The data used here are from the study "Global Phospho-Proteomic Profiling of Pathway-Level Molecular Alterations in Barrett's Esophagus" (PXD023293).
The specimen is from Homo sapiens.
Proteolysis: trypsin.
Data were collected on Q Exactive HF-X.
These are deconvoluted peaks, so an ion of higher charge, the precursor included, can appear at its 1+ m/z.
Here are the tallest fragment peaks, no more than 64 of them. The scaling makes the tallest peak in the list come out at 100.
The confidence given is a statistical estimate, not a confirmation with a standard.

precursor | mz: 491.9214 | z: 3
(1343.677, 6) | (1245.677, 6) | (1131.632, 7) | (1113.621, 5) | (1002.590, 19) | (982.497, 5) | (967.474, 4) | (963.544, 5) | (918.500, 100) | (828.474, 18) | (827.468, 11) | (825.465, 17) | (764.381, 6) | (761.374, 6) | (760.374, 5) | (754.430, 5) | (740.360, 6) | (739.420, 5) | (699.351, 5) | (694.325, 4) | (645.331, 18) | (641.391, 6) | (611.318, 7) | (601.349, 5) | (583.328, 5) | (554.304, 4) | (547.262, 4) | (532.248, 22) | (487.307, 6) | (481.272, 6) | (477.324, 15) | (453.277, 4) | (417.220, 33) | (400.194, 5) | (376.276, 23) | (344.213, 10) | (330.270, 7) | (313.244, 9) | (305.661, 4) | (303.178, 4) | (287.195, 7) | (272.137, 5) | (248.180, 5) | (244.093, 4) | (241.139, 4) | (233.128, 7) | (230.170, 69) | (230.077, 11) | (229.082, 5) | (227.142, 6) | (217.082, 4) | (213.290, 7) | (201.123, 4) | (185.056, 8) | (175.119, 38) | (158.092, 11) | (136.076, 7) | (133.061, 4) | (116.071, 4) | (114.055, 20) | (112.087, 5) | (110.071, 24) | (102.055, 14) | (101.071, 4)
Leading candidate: [Acetyl]-ADNEK[TMT6plex]LDNQR - confident, 99%
Calculated monoisotopic mass: 1472.7422 Da; Mass error: +0.1 ppm; Bonds covered: 9 of 9; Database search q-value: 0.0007; Protein match: Importin subunit alpha-3 (KPNA4, O00629); Location: 2-11; Precursor neutral mass: 1472.742 Da; Residues the ladder does not order: none
Fragment matches:
230.170,tag ion
175.119,y1
417.220,y3
532.248,y4
114.055,b1
1002.590,y6
645.331,y5
102.055,imm. E
158.092,y1-NH3
1131.632,y7
1245.677,y8
1343.677,y9-NH3
1113.621,y7-H2O
112.087,imm. R-NH3
229.082,b2
400.194,y3-NH3
601.349,NEK[TMT6plex] internal
303.178,y2
101.071,imm. Q